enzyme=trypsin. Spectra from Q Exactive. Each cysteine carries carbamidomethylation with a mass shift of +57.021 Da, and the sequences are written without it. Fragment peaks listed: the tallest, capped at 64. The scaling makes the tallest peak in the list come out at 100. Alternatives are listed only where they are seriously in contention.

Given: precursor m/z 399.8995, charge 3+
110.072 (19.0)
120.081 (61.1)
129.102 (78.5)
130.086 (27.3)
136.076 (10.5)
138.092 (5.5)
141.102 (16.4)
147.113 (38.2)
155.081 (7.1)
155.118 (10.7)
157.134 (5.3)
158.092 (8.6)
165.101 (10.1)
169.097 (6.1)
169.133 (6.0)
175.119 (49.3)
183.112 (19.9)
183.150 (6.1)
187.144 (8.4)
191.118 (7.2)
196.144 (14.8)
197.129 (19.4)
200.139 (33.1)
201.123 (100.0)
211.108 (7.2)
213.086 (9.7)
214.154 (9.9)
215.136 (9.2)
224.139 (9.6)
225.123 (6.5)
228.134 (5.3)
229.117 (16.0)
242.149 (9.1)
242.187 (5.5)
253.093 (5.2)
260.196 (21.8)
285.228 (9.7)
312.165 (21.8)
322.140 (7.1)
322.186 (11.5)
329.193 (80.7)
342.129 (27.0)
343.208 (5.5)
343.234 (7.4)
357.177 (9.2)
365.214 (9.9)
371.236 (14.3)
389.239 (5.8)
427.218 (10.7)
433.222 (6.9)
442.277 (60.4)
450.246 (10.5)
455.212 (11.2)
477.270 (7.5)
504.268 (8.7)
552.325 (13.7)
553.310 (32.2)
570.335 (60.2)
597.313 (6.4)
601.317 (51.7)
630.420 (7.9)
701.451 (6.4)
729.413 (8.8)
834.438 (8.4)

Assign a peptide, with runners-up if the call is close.
NIQLKPDEIK
How sure: secure

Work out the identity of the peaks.
147.113 is y1, 260.196 is y2, 389.239 is y3, 504.268 is y4, 601.317 is y5, 729.413 is y6, 365.214 is y6 2+, 228.134 is b2, 129.102 is y1-H2O, 130.086 is y1-NH3, 242.187 is y2-H2O, 477.270 is y8-NH3 2+, 211.108 is b2-NH3, 200.139 is a2
Another precursor seems to contribute: DLQIPGR/2 at m/z 399.73, with 175.119 is y1, 229.117 is b2, 329.193 is y3, 357.177 is b3, 442.277 is y4, 570.335 is y5